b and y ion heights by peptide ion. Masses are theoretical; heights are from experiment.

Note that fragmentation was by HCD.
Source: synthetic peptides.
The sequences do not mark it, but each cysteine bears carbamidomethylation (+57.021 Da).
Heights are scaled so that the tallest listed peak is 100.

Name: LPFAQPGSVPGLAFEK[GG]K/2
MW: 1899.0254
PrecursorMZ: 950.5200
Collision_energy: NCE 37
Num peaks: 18
147.113 5 y1
211.144 36 b2
358.213 27 b3
389.251 42 y2
429.250 27 b4
518.293 15 y3
557.308 18 b5
654.361 2 b6
665.362 24 y4
736.399 20 y5
849.483 5 y6
897.483 3 b9
906.504 8 y7
1003.557 100 y8
1102.625 6 y9
1189.658 3 y10
1246.679 5 y11
1343.732 33 y12

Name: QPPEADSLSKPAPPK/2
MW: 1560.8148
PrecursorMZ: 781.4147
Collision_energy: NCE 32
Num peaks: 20
147.113 5 y1
226.119 4 b2
244.166 20 y2
341.218 100 y3
412.255 3 y4
462.779 2 y9++
509.308 26 y5
520.293 2 y10++
555.811 7 y11++
637.403 7 y6
668.859 34 y13++
717.385 19 y14++
724.435 15 y7
837.519 8 y8
924.551 21 y9
1039.578 24 y10
1110.615 16 y11
1221.611 2 b12
1239.658 7 y12
1336.711 46 y13

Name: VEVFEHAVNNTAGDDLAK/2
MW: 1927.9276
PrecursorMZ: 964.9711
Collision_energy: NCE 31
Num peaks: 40
147.113 36 y1
218.150 59 y2
229.118 100 b2
328.187 50 b3
331.234 32 y3
446.261 32 y4
475.255 12 b4
559.278 4 y11++
561.288 9 y5
604.298 12 b5
618.309 33 y6
620.801 9 b11++
663.326 41 y13++
689.346 26 y7
727.847 8 y14++
741.357 45 b6
742.344 13 b14++
790.394 15 y8
799.858 3 b15++
801.381 19 y15++
812.394 62 b7
850.916 22 y16++
904.437 18 y9
911.462 42 b8
915.437 4 y17++
1018.480 55 y10
1025.505 15 b9
1117.548 50 y11
1139.548 17 b10
1188.585 63 y12
1240.596 8 b11
1311.633 6 b12
1325.644 41 y13
1368.654 4 b13
1454.687 14 y14
1483.681 8 b14
1598.708 19 b15
1601.755 8 y15
1711.792 8 b16
1782.829 3 b17

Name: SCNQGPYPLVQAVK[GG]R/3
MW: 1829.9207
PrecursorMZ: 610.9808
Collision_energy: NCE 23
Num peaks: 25
175.119 9 y1
248.070 42 b2
358.214 16 y5++
362.113 5 b3
407.748 23 y6++
417.257 13 y2
490.171 24 b4
512.817 75 y8++
516.325 35 y3
547.193 13 b5
587.362 47 y4
594.348 4 y9++
642.875 23 y10++
644.246 5 b6
671.385 83 y11++
715.421 100 y5
735.415 16 y12++
792.436 78 y13++
807.309 49 b7
814.489 45 y6
828.912 4 b14++
927.573 10 y7
1017.446 36 b9
1024.626 17 y8
1116.514 10 b10